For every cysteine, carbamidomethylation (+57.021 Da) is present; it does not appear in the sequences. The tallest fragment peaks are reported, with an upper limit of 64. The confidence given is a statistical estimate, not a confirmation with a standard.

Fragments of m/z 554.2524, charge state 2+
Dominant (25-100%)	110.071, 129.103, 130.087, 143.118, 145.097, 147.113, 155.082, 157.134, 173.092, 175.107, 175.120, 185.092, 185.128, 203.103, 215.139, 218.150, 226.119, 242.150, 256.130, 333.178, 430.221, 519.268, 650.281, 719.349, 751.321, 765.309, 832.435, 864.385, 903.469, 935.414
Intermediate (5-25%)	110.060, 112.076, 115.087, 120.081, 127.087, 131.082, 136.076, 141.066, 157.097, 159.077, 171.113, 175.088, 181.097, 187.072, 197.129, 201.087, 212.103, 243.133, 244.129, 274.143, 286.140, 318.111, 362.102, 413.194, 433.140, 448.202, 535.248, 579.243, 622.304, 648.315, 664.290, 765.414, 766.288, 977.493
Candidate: ATAVDAMDDAK (confidence 0.99)
Chemical formula: C44H74N12O19S; Monoisotopic mass: 1106.4914 Da; Error: -1.0 ppm; Share of listed intensity explained: 40%; Backbone bonds with an ion: 9 of 10; Residues whose order the peaks leave open: A1-T2
Assignments:
m/z 147.113: y1
m/z 218.150: y2
m/z 333.178: y3
m/z 448.202: y4
m/z 579.243: y5
m/z 650.281: y6
m/z 765.309: y7
m/z 864.385: y8
m/z 935.414: y9
m/z 173.092: b2
m/z 244.129: b3
m/z 129.103: y1-H2O
m/z 130.087: y1-NH3
m/z 155.082: b2-H2O
m/z 226.119: b3-H2O
m/z 145.097: a2
m/z 286.140: int. AVD
m/z 318.111: int. DAM
m/z 362.102: int. MDD
m/z 433.140: int. DAMD

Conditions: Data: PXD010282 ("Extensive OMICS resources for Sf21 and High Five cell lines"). Organisms in this study: Spodoptera frugiperda and Trichoplusia ni. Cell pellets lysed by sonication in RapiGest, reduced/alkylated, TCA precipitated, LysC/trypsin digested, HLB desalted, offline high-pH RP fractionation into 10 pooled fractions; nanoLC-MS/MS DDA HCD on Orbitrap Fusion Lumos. Proteins were proteolysed with trypsin. Note that fragments of known charge are reported as if singly charged.